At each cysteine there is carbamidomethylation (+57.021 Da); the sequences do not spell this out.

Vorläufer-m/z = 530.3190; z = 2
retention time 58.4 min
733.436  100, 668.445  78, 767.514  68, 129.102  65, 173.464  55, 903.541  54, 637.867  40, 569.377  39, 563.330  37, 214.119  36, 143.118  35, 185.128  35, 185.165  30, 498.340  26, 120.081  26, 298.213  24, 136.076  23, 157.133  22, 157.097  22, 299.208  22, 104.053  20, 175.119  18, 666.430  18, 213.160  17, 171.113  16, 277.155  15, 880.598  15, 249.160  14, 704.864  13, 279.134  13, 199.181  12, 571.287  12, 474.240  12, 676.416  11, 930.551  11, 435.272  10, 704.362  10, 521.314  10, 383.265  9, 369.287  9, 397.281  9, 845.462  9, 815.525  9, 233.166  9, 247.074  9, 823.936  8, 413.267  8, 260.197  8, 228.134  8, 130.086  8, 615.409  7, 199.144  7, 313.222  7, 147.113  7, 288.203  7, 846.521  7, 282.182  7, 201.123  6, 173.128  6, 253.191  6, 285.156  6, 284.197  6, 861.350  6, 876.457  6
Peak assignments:
Imm-F: 120.081
a2: 129.102
b2: 157.097
y1: 175.119
b3: 214.119
internal-GLG: 228.134
internal-LGI: 284.197
y2: 288.203
y3: 435.272
p-H2O^2+: 521.314
y4: 563.330
y5: 676.416
y6: 733.436
y7: 846.521
y8: 903.541
Top candidate: GVGLGIQFLR
Confidence: 0.99
Modified residues: none; Formula: C49H82N14O12; Error: -0.2 ppm; Intensity explained: 33%; Measured neutral mass: 1058.623 Da; Residues the ladder does not order: G1-V2

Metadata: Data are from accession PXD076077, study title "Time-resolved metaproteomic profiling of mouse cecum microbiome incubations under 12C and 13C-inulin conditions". Proteins were proteolysed with trypsin. The mass spectrometer used was Orbitrap Fusion, with HCD as the fragmentation method.